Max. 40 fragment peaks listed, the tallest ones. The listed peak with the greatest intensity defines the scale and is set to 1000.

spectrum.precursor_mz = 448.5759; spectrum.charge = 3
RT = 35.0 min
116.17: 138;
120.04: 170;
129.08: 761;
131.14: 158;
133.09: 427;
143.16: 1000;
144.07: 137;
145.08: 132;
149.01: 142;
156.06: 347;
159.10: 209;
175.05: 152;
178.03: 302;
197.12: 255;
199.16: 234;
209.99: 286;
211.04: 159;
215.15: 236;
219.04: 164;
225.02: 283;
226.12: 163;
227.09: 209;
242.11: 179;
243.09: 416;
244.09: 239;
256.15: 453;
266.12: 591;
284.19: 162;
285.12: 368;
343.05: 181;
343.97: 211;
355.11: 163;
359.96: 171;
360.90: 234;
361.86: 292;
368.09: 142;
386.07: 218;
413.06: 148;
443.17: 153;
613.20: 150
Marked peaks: 116.17 y1; 120.04 Imm-F; 178.03 b3^2; 242.11 b2; 243.09 b4^2; 355.11 b3
Sequence: KLLEAC(cam)TFHKP (prob. 0.95)
Calculated mass: 1342.7067 Da
Mass error: -0.6 ppm
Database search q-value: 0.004
Precursor neutral mass: 1342.706 Da
Cleavage: one end was not made by the enzyme

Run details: The enzyme used for digestion was trypsin. Method used for fragmentation: HCD. MS2 resolution: low (0.5 m/z tolerance).